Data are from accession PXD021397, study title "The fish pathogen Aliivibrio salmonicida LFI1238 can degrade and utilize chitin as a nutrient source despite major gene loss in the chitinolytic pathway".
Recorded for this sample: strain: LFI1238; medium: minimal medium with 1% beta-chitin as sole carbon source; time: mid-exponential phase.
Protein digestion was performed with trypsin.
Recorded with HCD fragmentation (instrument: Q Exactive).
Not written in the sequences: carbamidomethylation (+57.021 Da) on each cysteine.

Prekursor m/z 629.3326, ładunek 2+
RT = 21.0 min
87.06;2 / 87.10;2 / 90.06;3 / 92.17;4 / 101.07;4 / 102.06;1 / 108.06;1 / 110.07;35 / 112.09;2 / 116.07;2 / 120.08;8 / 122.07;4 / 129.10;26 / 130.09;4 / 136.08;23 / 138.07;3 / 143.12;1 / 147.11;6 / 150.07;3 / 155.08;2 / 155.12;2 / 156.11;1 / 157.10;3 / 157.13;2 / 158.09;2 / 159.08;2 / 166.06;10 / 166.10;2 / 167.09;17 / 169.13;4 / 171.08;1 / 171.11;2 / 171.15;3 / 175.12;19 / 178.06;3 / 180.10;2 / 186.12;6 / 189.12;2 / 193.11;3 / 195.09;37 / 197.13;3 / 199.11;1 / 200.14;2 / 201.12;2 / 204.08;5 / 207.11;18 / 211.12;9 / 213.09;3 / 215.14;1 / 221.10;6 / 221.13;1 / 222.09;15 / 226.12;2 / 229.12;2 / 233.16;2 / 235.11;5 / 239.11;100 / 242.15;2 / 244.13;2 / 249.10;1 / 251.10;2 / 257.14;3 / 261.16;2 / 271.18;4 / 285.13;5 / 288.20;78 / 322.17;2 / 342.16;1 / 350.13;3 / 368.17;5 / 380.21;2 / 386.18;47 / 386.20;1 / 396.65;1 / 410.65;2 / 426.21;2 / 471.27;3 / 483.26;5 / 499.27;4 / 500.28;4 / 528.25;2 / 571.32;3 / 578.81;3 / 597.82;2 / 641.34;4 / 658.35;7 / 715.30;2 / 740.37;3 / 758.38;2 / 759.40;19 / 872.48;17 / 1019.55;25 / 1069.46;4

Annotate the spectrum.
* 175.12 = y1
* 288.20 = y2
* 500.28 = y4
* 571.32 = y5
* 658.35 = y6
* 759.40 = y7
* 872.48 = y8
* 1019.55 = y9
* 578.81 = y10^2
* 239.11 = b2
* 386.18 = b3
* 499.27 = b4
* 758.38 = b7
* 158.09 = y1-NH3
* 271.18 = y2-NH3
* 386.20 = y3-NH3
* 483.26 = y4-NH3
* 221.10 = b2-H2O
* 368.17 = b3-H2O
* 740.37 = b7-H2O
* 211.12 = a2
* 471.27 = a4
* 159.08 = internal-SA
* 197.13 = internal-IT-H2O
* 201.12 = internal-DI-CO
* 213.09 = internal-PD
* 215.14 = internal-IT
* 229.12 = internal-DI
* 233.16 = internal-FI-CO
* 257.14 = internal-HF-CO
* 261.16 = internal-FI
* 285.13 = internal-HF
* 110.07 = H immonium
* 112.09 = R-NH3 immonium
* 120.08 = F immonium

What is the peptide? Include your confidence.
#1 THFITSAPDIR (very strong)

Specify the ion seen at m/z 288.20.
The peak at m/z 288.20 is the ion y2, which here means the last 2 residues (IR), charge 1+.

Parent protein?
Probable GTP-binding protein EngB (engB, B6EPK9), residues 19 to 29.